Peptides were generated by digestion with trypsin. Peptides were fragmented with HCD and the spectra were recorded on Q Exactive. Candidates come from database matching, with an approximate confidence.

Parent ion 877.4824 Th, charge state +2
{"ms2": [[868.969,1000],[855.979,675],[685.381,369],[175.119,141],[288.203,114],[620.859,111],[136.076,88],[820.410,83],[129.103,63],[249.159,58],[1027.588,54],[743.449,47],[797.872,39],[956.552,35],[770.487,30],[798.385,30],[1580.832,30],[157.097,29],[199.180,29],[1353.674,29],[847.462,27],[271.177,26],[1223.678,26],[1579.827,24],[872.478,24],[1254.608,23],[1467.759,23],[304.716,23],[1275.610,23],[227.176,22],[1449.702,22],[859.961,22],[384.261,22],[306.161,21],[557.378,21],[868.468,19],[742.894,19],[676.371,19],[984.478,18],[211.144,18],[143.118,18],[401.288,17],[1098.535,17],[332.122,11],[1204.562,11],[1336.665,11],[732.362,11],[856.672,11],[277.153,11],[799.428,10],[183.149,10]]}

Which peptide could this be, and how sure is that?
(+43.01)-LLDEGRAGENVGVLLR (good, 85%)

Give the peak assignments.
p-NH3^2 (868.969), y13^2 (685.381), y1 (175.119), y2 (288.203), y12^2 (620.859), a1 (129.103), y10 (1027.588), y9 (956.552), y7 (770.487), y15-NH3 (1580.832), b1 (157.097), int. LL-CO (199.180), b13 (1353.674), y2-NH3 (271.177), y12-NH3 (1223.678), b12 (1254.608), y14-NH3 (1467.759), int. LL (227.176), y3-NH3 (384.261), y5 (557.378), p-H2O^2 (868.468), y14^2 (742.894), y13-H2O^2 (676.371), b9 (984.478), y3 (401.288)

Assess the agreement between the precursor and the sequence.
The expected m/z is 877.4814, making the error +1.1 ppm.

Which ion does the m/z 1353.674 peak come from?
That peak, m/z 1353.674, is b13: the first 13 residues (LLDEGRAGENVGV), charge 1+.